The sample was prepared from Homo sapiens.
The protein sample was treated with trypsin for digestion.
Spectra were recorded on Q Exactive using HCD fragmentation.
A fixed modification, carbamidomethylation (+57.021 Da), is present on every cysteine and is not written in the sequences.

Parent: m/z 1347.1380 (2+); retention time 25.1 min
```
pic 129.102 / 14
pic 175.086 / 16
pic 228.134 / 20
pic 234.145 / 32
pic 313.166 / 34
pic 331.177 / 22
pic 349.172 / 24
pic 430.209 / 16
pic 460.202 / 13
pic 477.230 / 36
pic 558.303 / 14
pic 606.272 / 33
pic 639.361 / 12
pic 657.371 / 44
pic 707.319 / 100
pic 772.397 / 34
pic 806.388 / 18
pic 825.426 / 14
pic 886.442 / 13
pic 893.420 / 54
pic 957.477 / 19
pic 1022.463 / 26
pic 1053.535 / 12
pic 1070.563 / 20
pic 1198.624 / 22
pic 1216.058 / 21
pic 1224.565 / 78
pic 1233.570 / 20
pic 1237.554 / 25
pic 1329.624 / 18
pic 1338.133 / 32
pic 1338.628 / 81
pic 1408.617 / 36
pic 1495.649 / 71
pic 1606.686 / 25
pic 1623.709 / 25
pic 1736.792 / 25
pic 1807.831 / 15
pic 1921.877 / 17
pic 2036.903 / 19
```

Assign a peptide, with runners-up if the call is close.
VQW[Oxidation]KVDNALQSGNSQESVTEQDSK
How sure: 0.90

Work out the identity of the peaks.
mz,ion
129.10,y1-H2O
228.13,b2
234.15,y2
331.18,int(W[Oxidation]K)
349.17,y3
430.21,b3
460.20,y4-NH3
477.23,y4
558.30,b4
606.27,y5
639.36,b5-H2O
657.37,b5
707.32,y6
772.40,b6
806.39,y7
886.44,b7
893.42,y8
957.48,b8
1022.46,y9
1053.54,b9-NH3
1070.56,b9
1198.62,b10
1224.57,y22-H2O++
1233.57,y22++
1237.55,y11
1338.13,parent-H2O++
1338.63,parent-NH3++
1408.62,y13
1495.65,y14
1606.69,y15-NH3
1623.71,y15
1736.79,y16
1807.83,y17
1921.88,y18
2036.90,y19

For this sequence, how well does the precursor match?
Theory gives m/z 1347.1361; the error is then +1.4 ppm.

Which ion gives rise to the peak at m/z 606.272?
The peak at m/z 606.272 is y5: the last 5 residues (EQDSK), charge 1+.